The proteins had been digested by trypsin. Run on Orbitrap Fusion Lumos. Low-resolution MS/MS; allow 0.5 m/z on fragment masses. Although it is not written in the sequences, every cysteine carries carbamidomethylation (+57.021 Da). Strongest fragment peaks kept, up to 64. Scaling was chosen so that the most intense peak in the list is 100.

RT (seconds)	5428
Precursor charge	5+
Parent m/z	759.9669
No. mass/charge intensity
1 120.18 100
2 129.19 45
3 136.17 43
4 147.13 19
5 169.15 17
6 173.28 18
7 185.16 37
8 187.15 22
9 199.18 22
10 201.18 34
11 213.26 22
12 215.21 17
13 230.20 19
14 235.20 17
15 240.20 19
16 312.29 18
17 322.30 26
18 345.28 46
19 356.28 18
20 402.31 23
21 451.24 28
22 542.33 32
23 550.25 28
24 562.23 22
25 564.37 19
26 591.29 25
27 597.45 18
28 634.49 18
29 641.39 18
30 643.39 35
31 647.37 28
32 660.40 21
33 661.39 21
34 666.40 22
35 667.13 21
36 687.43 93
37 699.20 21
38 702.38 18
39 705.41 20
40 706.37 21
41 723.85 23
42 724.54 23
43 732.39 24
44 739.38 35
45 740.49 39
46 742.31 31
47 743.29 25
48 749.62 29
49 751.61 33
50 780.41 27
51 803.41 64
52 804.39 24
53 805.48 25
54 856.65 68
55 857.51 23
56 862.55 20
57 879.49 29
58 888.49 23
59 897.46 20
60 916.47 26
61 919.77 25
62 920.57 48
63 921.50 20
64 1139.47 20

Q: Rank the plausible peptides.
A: IAHELM(+15.99)ADLEKETVDFVDNYDGTEKIPDVM(+15.99)PTK [confident]

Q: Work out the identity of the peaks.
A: 120.18: imm. F; 129.19: y1-H2O; 136.17: imm. Y; 147.13: y1; 173.28: y3^2; 185.16: b2; 230.20: y2-H2O; 322.30: b3; 345.28: y3; 356.28: b6^2; 402.31: y7^2; 451.24: b4; 564.37: b5; 591.29: y5; 634.49: b11^2; 666.40: y12^2; 706.37: y6; 749.62: b13^2; 803.41: y7; 804.39: y7 13C; 805.48: y14^2; 856.65: b15^2; 862.55: y15^2; 879.49: b8-H2O; 897.46: b8; 916.47: y8; 1139.47: b10

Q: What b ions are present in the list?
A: b2, b3, b4, b5, b6, b8, b10, b11, b13 and b15.

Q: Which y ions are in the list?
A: y1, y3, y5, y6, y7, y8, y12, y14 and y15.

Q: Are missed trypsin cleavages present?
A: The count is 2, after K11 and K25.